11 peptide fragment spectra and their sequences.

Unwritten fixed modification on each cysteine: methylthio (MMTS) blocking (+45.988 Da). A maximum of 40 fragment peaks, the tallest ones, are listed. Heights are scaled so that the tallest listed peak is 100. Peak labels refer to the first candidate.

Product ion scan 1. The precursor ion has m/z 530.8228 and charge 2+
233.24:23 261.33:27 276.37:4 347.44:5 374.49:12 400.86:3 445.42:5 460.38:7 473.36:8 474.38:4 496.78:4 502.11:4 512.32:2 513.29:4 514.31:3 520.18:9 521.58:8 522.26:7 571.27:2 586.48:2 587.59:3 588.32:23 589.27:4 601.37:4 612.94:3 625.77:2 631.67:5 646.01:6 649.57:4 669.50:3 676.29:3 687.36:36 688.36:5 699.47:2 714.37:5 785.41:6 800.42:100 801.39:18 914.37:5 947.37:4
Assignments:
- 460.38: y4
- 588.32: y5 +Q
- 687.36: y6 +V
- 800.42: y7 +L
- 400.86: y7^2
- 261.33: b2 +LF
- 374.49: b3 +L
- 473.36: b4 +V
- 601.37: b5 +Q
- 714.37: b6 +L
- 785.41: b7 +A
- 914.37: b8 +E
- 571.27: y5-NH3
- 669.50: y6-H2O
- 233.24: a2
- 521.58: parent-H2O^2
- 589.27: y5 iso1
- 688.36: y6 iso1
- 801.39: y7 iso1
Possible peptides:
1. LFLVQLAEK 99%
Calculated mass: 1059.6328 Da
Mass error: -1.7 ppm
Species: Bemisia tabaci
Measured neutral mass: 1059.631 Da

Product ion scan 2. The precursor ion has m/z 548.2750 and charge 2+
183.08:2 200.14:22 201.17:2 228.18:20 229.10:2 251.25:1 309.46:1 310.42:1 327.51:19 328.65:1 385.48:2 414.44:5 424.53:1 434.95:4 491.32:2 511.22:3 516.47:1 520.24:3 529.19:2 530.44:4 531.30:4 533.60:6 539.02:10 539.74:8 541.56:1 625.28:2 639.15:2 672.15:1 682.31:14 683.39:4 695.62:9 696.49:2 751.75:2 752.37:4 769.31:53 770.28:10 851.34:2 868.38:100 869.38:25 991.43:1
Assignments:
- 511.22: y4
- 682.31: y6 +GN
- 769.31: y7 +S
- 868.38: y8 +V
- 434.95: y8^2
- 228.18: b2 +NI
- 752.37: y7-NH3
- 200.14: a2
- 539.02: parent-H2O^2
- 683.39: y6 iso1
- 770.28: y7 iso1
- 869.38: y8 iso1
Possible peptides:
1. NIVSGNSNYK 99%
Calculated mass: 1094.5356 Da
Mass error: -0.2 ppm
Measured neutral mass: 1094.535 Da

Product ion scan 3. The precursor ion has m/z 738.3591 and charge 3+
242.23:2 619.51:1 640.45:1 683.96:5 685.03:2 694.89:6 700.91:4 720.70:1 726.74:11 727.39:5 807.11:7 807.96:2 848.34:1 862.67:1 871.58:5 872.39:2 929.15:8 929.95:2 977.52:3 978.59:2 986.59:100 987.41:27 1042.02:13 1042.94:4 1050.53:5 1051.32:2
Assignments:
- 683.96: y12^2
- 807.11: y14^2 +FV
- 871.58: y15^2 +E
- 929.15: y16^2 +D
- 986.59: y17^2 +D
- 1050.53: y18^2 +Q
- 700.91: y18^3
Possible peptides:
1. LQDDEFVSFANTDEVDKIK 90%
Calculated mass: 2212.0536 Da
Mass error: +0.9 ppm
Species: Bemisia tabaci
Measured neutral mass: 2212.055 Da

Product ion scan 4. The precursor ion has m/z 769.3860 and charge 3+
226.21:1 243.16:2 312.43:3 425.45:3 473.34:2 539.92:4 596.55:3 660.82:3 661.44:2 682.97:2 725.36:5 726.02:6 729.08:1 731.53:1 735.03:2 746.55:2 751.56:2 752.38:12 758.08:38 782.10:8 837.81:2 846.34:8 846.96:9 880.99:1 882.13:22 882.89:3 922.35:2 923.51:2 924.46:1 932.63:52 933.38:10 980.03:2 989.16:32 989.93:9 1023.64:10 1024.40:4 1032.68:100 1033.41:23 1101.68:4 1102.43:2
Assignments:
- 751.56: y6
- 539.92: y9^2 +RGN
- 596.55: y10^2 +I
- 660.82: y11^2 +E
- 725.36: y12^2 +E
- 782.10: y13^2 +L
- 846.34: y14^2 +E
- 882.13: y15^2 +A
- 932.63: y16^2 +T
- 989.16: y17^2 +L
- 1032.68: y18^2 +S
- 243.16: b2 +NQ
- 923.51: y16-H2O^2
- 1023.64: y18-H2O^2
Possible peptides:
1. NQSLTAELEEIRGNYDNALR 99%
Calculated mass: 2305.1299 Da
Mass error: +2.7 ppm
Species: Bemisia tabaci
Measured neutral mass: 2305.136 Da

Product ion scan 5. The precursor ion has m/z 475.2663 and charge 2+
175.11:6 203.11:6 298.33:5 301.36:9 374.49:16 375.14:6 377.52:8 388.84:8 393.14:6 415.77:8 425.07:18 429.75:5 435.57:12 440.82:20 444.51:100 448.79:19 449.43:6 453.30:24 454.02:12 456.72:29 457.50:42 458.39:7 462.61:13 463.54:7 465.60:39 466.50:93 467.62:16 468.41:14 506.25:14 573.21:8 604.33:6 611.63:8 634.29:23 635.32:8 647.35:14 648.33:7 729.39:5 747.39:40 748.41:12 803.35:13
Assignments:
- 506.25: y4
- 634.29: y5 +K
- 747.39: y6 +L
- 374.49: y6^2
- 203.11: b2 +TT
- 573.21: b5 +LKE
- 803.35: b7 +TE
- 729.39: y6-H2O
- 415.77: y7-H2O^2
- 175.11: a2
- 466.50: parent-H2O^2
- 635.32: y5 iso1
- 748.41: y6 iso1
Possible peptides:
1. TTLKETEK 90%
Calculated mass: 948.5128 Da
Mass error: +5.5 ppm
Species: Bemisia tabaci
Measured neutral mass: 948.518 Da

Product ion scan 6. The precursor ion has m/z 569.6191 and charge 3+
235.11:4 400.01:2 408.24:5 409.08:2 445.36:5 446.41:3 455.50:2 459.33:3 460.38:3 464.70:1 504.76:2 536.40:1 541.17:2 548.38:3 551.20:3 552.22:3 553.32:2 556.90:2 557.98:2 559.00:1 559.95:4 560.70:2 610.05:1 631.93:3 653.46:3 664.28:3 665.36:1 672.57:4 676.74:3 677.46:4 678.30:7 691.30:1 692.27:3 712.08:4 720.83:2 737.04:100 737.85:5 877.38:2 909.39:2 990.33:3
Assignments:
- 455.50: y7^2
- 631.93: y10^2 +SHE
- 737.04: y12^2 +PL
- 235.11: b2 +SM(+15.99)
- 445.36: b4 +PL
Possible peptides:
1. SM(+15.99)PLSHEPFEIYLK 90%
Calculated mass: 1705.8385 Da
Mass error: -1.8 ppm
Measured neutral mass: 1705.835 Da

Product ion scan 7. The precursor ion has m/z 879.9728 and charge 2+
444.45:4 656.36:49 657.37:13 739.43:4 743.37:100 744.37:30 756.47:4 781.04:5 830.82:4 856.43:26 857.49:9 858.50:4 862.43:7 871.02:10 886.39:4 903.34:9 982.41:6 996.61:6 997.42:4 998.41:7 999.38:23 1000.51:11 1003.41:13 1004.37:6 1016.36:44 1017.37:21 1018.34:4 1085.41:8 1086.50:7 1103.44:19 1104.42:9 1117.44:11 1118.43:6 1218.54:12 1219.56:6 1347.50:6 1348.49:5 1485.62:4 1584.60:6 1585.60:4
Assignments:
- 656.36: y6
- 743.37: y7 +S
- 856.43: y8 +I
- 1003.41: y9 +F
- 1117.44: y10 +N
- 1218.54: y11 +T
- 1347.50: y12 +E
- 781.04: y14^2 +NV
- 756.47: b7
- 903.34: b8 +F
- 1016.36: b9 +I
- 1103.44: b10 +S
- 1485.62: b14
- 1584.60: b15 +V
- 739.43: b7-NH3
- 886.39: b8-NH3
- 998.41: b9-H2O
- 999.38: b9-NH3
- 1085.41: b10-H2O
- 871.02: parent-H2O^2
- 657.37: y6 iso1
- 744.37: y7 iso1
- 857.49: y8 iso1
- 1000.51: b9-NH3 iso1
- 1004.37: y9 iso1
- 1017.37: b9 iso1
- 1104.42: b10 iso1
- 1118.43: y10 iso1
- 1219.56: y11 iso1
- 1348.49: y12 iso1
- 1585.60: b15 iso1
Possible peptides:
1. VVNVETNFISPDGIVR 99%
Calculated mass: 1757.9312 Da
Mass error: -0.1 ppm
Species: Bemisia tabaci
Measured neutral mass: 1757.931 Da

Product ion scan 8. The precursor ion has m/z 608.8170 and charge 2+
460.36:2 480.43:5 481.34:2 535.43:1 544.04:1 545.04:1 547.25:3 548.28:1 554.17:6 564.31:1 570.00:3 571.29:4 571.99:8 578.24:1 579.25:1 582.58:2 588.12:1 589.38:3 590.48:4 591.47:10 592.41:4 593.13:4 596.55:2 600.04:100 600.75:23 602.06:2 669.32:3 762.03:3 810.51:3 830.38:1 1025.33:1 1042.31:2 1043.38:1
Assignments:
- 460.36: y3 +RER
- 589.38: y4 +E
- 571.29: y4-H2O
- 600.04: parent-H2O^2
- 600.75: parent-NH3^2
Possible peptides:
1. QKLEEERER 98%
Calculated mass: 1215.6208 Da
Mass error: -1.1 ppm
Species: Bemisia tabaci
Measured neutral mass: 1215.619 Da

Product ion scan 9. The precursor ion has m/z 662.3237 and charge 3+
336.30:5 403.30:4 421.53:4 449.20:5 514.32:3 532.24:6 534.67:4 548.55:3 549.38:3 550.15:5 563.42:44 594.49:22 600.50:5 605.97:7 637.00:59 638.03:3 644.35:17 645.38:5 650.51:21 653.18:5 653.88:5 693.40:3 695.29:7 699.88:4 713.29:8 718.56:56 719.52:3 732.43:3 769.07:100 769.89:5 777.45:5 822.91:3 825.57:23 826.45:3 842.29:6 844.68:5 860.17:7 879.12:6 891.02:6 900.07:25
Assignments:
- 514.32: y4
- 563.42: y10^2
- 637.00: y11^2 +F
- 718.56: y12^2 +Y
- 769.07: y13^2 +T
- 900.07: y15^2 +CL
- 449.20: b4
- 550.15: b5 +T
- 713.29: b6 +Y
- 594.49: y15-H2O^3
- 532.24: b5-H2O
- 695.29: b6-H2O
- 825.57: y14^2 or y7-NH3
Possible peptides:
1. ADCLTYFGPESLKPIER 99%
Calculated mass: 1983.9434 Da
Mass error: +2.9 ppm
Species: Bemisia tabaci
Measured neutral mass: 1983.949 Da

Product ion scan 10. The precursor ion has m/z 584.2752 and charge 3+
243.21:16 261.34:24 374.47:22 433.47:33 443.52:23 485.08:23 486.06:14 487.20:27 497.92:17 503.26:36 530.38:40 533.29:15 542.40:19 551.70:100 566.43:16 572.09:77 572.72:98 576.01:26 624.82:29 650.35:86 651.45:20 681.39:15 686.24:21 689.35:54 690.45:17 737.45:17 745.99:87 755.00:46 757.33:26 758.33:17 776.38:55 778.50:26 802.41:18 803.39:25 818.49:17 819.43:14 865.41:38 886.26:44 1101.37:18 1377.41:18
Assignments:
- 261.34: y2 +NK
- 374.47: y3 +I
- 503.26: y4 +E
- 650.35: y5 +F
- 778.50: y6 +Q
- 865.41: y7 +S
- 433.47: y7^2
- 497.92: y8^2 +E
- 533.29: y9^2 +A
- 755.00: y14^2
- 572.09: b5
- 686.24: b7 +GG
- 757.33: b8 +A
- 886.26: b9 +E
- 487.20: b10^2 +S
- 1101.37: b11 +Q
- 551.70: b11^2
- 624.82: b12^2 +F
- 1377.41: b13 +E
- 689.35: b13^2
- 745.99: b14^2 +I
- 681.39: y13-H2O^2
- 542.40: b11-H2O^2
- 243.21: b2 or y2-H2O
- 651.45: y5 iso1
Possible peptides:
1. LEEAEGGAESQFEINK 99%
Calculated mass: 1749.8057 Da
Mass error: -1.1 ppm
Species: Bemisia tabaci
Measured neutral mass: 1749.804 Da

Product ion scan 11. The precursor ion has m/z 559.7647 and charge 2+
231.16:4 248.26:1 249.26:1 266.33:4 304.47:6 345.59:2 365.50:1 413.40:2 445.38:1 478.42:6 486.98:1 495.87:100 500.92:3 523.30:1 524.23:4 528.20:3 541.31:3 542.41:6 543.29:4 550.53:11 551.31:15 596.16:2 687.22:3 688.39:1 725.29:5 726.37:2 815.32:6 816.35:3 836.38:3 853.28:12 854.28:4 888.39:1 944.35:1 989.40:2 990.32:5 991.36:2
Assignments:
- 596.16: y4
- 725.29: y5 +E
- 853.28: y6 +Q
- 990.32: y7 +H
- 495.87: y7^2
- 266.33: b2 +KH
- 815.32: b6
- 944.35: b7 +E
- 836.38: y6-NH3
- 550.53: parent-H2O^2
- 726.37: y5 iso1
- 816.35: b6 iso1
- 854.28: y6 iso1
- 991.36: y7 iso1
Possible peptides:
1. KHQEYEER 99%
Calculated mass: 1117.5152 Da
Mass error: -0.3 ppm
Species: Bemisia tabaci
Measured neutral mass: 1117.515 Da

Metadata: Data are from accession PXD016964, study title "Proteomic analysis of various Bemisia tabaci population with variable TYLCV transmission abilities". Species sampled: Bemisia tabaci. Digest: trypsin. The experiment used LTQ Orbitrap Velos as its mass spectrometer. The fragment scans are low resolution (about ±0.5 m/z).